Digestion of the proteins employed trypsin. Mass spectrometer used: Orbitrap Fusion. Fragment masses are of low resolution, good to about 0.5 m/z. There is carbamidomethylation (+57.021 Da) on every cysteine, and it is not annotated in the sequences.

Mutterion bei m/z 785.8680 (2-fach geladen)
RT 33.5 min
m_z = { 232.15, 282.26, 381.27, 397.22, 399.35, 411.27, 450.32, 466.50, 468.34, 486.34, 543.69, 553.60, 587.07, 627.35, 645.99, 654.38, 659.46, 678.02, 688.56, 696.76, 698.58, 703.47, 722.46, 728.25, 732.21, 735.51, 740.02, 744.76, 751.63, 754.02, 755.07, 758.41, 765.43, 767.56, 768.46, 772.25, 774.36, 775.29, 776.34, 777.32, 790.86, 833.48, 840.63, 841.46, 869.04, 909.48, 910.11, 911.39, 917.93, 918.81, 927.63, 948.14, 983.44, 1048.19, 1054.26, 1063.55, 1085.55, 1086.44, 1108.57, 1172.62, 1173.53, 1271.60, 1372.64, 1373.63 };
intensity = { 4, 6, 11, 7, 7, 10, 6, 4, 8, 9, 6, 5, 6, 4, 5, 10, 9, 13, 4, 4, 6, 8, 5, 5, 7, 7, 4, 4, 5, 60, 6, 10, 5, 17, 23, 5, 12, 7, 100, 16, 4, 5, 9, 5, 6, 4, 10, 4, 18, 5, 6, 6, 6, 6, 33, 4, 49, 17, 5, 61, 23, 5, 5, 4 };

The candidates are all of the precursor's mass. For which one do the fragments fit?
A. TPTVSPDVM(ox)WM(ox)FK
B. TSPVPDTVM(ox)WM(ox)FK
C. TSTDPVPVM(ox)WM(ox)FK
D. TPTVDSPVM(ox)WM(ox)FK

A: TPTVSPDVM(ox)WM(ox)FK. b and y ions matched: 12 for A, 4 for B, 4 for C and 9 for D.

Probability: 99%
Explained peaks:
y4 627.35
y5 +M(ox) 774.36
y8 +PDV 1085.55
y9 +S 1172.62
y9 2+ 587.07
y10 +V 1271.60
y11 +T 1372.64
y12 2+ +P 735.51
b4 399.35
b5 +S 486.34
b7 +PD 698.58
y11-H2O 2+ 678.02
b3-H2O 282.26
b4-H2O 381.27
b5-H2O 468.34
y5 isotope 775.29
y8 isotope 1086.44
y9 isotope 1173.53
y11 isotope 1373.63